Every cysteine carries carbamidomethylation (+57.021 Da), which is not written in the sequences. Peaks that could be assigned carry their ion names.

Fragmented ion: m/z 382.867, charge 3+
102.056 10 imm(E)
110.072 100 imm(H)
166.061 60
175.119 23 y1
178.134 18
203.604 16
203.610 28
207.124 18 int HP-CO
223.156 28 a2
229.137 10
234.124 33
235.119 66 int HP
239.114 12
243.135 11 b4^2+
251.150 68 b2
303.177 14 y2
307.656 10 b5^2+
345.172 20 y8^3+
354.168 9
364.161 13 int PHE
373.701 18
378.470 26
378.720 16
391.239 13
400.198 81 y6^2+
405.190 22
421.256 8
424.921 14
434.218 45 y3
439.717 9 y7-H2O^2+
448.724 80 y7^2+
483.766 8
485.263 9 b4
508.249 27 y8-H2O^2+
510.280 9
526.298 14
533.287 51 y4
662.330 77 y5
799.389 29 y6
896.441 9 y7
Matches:
* LHPHEVMQR - 99%
PTMs: none | Molecular formula: C49H79N17O13S | Share of listed intensity explained: 71% | From protein: E3 ubiquitin-protein ligase Arkadia (RNF111, Q6ZNA4) | Location: 745-753 | Neutral mass: 1145.579 Da | Order taken from the database: none

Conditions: The sample derives from Homo sapiens. Sample details: strain: U2OS; material: cells; method: Q Exactive HF; fraction: F6. The peptides come from proteins digested with trypsin. The method of fragmentation was HCD.